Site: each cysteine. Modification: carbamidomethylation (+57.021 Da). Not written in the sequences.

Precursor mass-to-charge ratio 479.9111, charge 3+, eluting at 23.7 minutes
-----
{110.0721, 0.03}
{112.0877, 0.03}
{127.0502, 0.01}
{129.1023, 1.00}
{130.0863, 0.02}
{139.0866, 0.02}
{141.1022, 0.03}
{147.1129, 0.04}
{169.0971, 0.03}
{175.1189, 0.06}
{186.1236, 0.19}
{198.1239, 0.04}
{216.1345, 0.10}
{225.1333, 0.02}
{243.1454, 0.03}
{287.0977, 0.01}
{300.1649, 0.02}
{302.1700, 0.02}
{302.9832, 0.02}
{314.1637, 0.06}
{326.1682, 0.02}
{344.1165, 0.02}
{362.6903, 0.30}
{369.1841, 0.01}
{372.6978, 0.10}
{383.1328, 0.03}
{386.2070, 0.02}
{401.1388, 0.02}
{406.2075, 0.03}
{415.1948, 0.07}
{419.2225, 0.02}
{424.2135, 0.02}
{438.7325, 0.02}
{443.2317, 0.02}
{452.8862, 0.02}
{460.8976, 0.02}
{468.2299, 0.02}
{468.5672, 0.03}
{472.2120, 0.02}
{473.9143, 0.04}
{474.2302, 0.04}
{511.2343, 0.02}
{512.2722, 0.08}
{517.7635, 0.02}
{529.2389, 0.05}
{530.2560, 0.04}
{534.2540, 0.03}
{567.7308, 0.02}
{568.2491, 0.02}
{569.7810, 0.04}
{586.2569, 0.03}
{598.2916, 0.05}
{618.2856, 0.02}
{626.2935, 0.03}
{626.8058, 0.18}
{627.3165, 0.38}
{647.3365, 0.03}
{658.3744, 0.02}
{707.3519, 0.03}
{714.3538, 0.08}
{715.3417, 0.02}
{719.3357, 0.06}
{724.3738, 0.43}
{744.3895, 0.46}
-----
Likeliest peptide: GKGGN[Deamidated]GGGKPPSGPNR
P(correct): 99%
Chemical formula: C58H96N22O21 | Precursor error: -0.4 ppm | Share of listed intensity explained: 51% | Backbone bonds with an ion: 12 of 15 | Protein's organism: Homo sapiens | Order not shown by the fragments: G1-K2, P11-S12, P14-N15
Ions assigned: {"y1": 175.12, "y3": 386.21, "y4": 443.23, "y6": 627.32, "y6++": 314.16, "y7": 724.37, "y7++": 362.69, "y11++": 512.27, "y12++": 569.78, "y13++": 598.29, "y14++": 626.81, "b2": 186.12, "b3": 243.15, "b4": 300.16, "b5": 415.19, "b6": 472.21, "b7": 529.24, "b8": 586.26, "b9": 714.35, "b10++": 406.21, "y3-NH3": 369.18, "y7-NH3": 707.35, "y14-NH3++": 618.29, "b2-NH3": 169.10, "b3-H2O": 225.13, "b7-H2O": 511.23, "b8-H2O": 568.25, "b13-H2O++": 517.76, "prec-H2O+++": 473.91, "prec-NH3+++": 474.23, "internal-GGN[Deamidated]G": 287.10, "imm R-NH3": 112.09}

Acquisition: Taxonomy: Homo sapiens. Sample details: strain: HCC1143; material: cells; extract: HLA class I bound peptides (immunoprecipitation); method: Q Exactive. Peptides were fragmented with HCD.